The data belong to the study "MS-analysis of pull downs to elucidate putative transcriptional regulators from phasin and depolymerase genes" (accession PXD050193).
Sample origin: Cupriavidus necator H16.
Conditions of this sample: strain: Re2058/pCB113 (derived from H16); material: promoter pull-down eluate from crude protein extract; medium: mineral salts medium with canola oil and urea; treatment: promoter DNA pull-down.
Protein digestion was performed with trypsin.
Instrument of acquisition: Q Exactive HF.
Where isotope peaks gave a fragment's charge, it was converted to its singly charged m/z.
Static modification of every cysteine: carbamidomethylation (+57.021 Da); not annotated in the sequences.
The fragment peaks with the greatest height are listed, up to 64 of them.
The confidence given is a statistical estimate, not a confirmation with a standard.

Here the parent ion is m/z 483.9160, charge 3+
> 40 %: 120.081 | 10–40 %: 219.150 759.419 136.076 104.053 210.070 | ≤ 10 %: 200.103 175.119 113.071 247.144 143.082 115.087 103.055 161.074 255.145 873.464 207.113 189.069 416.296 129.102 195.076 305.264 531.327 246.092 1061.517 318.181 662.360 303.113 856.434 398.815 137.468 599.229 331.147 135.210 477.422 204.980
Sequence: FVAAGMNPMDLKR, 99%
Precursor mass error: -0.5 ppm | Share of listed intensity explained: 79% | Bond coverage: 9 of 12 | Neutral mass: 1448.726 Da
Peak annotations: 175.119 y1 +R | 416.296 y3 +LK | 531.327 y4 +D | 662.360 y5 +M | 759.419 y6 +P | 873.464 y7 +N | 1061.517 y9 +GM | 247.144 b2 +FV | 318.181 b3 +A | 856.434 y7-NH3 | 219.150 a2 | 115.087 int AA-CO | 143.082 int AA | 161.074 int GM-CO | 189.069 int GM | 200.103 int AAG | 246.092 int MN | 303.113 int GMN | 104.053 imm(M) | 120.081 imm(F)